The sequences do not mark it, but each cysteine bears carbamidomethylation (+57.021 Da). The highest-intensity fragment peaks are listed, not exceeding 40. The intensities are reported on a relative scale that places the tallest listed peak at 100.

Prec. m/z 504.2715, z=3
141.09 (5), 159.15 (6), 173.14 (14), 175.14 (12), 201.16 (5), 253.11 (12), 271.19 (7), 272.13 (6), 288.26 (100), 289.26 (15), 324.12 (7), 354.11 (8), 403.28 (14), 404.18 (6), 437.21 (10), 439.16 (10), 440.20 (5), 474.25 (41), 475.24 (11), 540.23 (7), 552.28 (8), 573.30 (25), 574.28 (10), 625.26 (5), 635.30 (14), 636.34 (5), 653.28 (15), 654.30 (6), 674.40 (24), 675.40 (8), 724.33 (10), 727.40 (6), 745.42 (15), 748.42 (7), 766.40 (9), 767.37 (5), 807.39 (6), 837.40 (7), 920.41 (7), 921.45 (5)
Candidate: IWHDTIATVADLR
Confidence: 0.99
PTMs: none
Chemical formula: C68H107N19O20
Cleavages seen: 10 of 12
Protein match: DUF928 domain-containing protein (Tery_4586, Q10W12)
Location: 205-217
Taxon: Trichodesmium erythraeum
Measured neutral mass: 1509.793 Da
Residues the ladder does not order: I1-H3
Peak annotations:
  159.15 imm. W
  175.14 y1+
  271.19 y2-NH3+
  288.26 y2+
  403.28 y3+
  437.21 b3+
  474.25 y4+
  475.24 y4+ isotope
  552.28 b4+
  573.30 y5+
  574.28 y5+ isotope
  635.30 b5-H2O+
  636.34 b5-H2O+ isotope
  653.28 b5+
  654.30 b5+ isotope
  674.40 y6+
  675.40 y6+ isotope
  727.40 y7-H2O+
  745.42 y7+
  748.42 b6-H2O+
  766.40 b6+
  767.37 b6+ isotope
  837.40 b7+
  920.41 b8-H2O+
  921.45 b8-H2O+ isotope

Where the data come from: Species sampled: Trichodesmium erythraeum IMS101. The sample: strain: IMS101. Digestion enzyme: trypsin. Mass spectrometer: Orbitrap Fusion. Fragment m/z values are accurate only to about 0.5.